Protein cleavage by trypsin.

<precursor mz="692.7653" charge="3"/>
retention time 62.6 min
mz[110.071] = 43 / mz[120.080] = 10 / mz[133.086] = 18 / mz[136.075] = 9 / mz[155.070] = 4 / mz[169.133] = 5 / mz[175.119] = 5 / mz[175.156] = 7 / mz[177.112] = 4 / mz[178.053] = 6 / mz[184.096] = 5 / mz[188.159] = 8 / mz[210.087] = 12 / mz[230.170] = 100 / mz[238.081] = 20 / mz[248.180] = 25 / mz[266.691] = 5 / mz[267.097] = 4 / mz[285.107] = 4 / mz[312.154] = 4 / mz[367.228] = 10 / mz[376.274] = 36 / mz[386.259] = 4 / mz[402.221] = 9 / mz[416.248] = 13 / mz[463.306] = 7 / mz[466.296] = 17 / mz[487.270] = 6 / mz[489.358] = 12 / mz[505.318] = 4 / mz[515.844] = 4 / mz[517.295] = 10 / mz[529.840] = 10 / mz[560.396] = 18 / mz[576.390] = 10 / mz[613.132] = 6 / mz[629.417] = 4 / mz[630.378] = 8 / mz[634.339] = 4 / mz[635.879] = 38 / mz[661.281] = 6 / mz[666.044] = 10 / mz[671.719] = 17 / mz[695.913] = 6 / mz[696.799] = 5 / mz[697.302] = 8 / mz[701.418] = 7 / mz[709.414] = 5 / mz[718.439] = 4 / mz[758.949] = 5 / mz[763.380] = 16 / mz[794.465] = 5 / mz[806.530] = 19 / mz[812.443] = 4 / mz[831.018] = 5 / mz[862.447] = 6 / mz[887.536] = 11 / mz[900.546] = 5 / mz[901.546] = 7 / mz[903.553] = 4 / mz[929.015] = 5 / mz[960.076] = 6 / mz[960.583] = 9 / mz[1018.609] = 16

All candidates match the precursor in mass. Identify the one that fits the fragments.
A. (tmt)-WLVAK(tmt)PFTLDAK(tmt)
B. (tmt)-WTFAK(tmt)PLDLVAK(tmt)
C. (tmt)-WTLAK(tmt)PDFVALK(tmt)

C, which is (tmt)-WTLAK(tmt)PDFVALK(tmt). Matching the b and y ions to the spectrum gives 3 for A, 5 for B and 15 for C.

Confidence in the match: firm
Fragment ions: 120.080 -> F immonium | 230.170 -> intact tag | 376.274 -> y_1 | 416.248 -> b_1 | 489.358 -> y_2 | 517.295 -> b_2 | 529.840 -> b_5++ | 560.396 -> y_3 | 630.378 -> b_3 | 635.879 -> b_7++ | 701.418 -> b_4 | 709.414 -> b_8++ | 758.949 -> b_9++ | 794.465 -> b_10++ | 806.530 -> y_5 | 831.018 -> y_11++ | 903.553 -> y_6-H2O | 1018.609 -> y_7